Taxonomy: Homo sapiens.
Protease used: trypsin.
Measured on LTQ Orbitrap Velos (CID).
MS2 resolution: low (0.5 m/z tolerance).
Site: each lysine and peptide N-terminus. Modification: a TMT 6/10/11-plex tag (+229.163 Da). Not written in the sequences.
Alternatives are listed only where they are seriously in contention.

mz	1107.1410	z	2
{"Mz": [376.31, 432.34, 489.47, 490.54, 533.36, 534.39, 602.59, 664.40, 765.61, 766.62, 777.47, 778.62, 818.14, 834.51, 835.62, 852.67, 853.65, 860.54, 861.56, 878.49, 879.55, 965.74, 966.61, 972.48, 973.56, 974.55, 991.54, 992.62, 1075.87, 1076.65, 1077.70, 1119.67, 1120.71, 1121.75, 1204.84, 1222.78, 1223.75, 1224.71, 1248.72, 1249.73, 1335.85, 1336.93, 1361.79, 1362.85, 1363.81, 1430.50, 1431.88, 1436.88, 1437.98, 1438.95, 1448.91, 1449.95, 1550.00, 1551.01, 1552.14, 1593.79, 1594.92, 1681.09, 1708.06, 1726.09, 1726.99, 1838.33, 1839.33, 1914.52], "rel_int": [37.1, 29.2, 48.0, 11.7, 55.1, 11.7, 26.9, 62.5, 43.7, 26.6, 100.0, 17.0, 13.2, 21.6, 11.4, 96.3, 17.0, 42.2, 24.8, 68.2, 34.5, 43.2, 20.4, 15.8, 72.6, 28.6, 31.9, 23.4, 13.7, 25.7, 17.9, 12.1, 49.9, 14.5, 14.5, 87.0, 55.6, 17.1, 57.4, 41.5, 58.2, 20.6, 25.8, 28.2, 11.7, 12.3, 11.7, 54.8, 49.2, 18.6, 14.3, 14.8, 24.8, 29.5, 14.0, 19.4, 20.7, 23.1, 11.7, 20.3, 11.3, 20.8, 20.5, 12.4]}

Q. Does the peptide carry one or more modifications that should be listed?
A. No, none.

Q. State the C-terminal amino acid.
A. That is lysine (K).

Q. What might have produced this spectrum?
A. AMTMLTIEQLSYLLK - high

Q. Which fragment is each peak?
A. y1+ (376.31), b2+ (432.34), y2+ (489.47), y2+ M+1 (490.54), b3+ (533.36), b3+ M+1 (534.39), y3+ (602.59), b4+ (664.40), y4+ (765.61), y4+ M+1 (766.62), b5+ (777.47), b5+ M+1 (778.62), y5-H2O+ (834.51), y5+ (852.67), y5+ M+1 (853.65), b6-H2O+ (860.54), b6-H2O+ M+1 (861.56), b6+ (878.49), b6+ M+1 (879.55), y6+ (965.74), y6+ M+1 (966.61), b7-H2O+ (973.56), b7-H2O+ M+1 (974.55), b7+ (991.54), b7+ M+1 (992.62), y7-NH3+ (1076.65), y7-NH3+ M+1 (1077.70), b8+ (1120.71), b8+ M+1 (1121.75), y8-H2O+ (1204.84), y8+ (1222.78), y8+ M+1 (1223.75), b9+ (1248.72), b9+ M+1 (1249.73), y9+ (1335.85), y9+ M+1 (1336.93), b10+ (1361.79), b11-NH3+ (1431.88), y10+ (1436.88), y10+ M+1 (1437.98), b11+ (1448.91), b11+ M+1 (1449.95), y11+ (1550.00), y11+ M+1 (1551.01), b12-H2O+ (1593.79), b12-NH3+ (1594.92), y12+ (1681.09)